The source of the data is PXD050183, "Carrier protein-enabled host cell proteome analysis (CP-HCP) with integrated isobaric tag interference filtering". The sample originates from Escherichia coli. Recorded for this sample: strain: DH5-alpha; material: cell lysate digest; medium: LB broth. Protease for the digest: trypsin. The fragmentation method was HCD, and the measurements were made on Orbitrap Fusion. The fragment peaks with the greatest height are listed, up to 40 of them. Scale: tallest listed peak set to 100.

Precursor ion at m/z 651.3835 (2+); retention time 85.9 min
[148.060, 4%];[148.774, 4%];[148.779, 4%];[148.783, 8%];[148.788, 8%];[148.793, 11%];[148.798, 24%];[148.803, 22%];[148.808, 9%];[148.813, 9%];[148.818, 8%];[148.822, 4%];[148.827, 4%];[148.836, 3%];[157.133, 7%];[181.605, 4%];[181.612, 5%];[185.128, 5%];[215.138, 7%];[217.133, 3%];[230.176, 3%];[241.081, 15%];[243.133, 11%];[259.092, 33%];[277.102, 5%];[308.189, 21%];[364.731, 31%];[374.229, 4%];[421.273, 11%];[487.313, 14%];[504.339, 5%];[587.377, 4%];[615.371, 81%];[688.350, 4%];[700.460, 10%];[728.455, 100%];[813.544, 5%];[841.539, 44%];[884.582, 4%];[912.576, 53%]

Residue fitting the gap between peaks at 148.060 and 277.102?
Spacing 129.042 -> glutamate (E), residue mass 129.043.

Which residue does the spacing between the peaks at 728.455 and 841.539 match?
Measured gap 113.084 versus residue mass 113.084: a match to leucine or isoleucine (L/I).

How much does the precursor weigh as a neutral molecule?
The calculation (m/z − 1.00728) × 2 returns 1300.752 Da.

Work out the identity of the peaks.
| m/z | ion |
|---|---|
| 148.06 | y(1) |
| 277.10 | y(2) |
| 374.23 | b(2) |
| 487.31 | b(3) |
| 615.37 | b(4) |
| 728.46 | b(5) |
| 841.54 | b(6) |
| 912.58 | b(7) |
| 259.09 | y(2)-H2O |
| 587.38 | a(4) |
| 700.46 | a(5) |
| 813.54 | a(6) |
| 884.58 | a(7) |
| 157.13 | internal LA-CO |
| 185.13 | internal LA |
| 215.14 | internal IE-CO |
| 243.13 | internal IE |

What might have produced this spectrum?
[TMT6plex]-GSLQLLAIEE
Confidence in the match: 99%
Alternatives: none close

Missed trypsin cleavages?
Zero missed sites.

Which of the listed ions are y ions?
y1 and y2.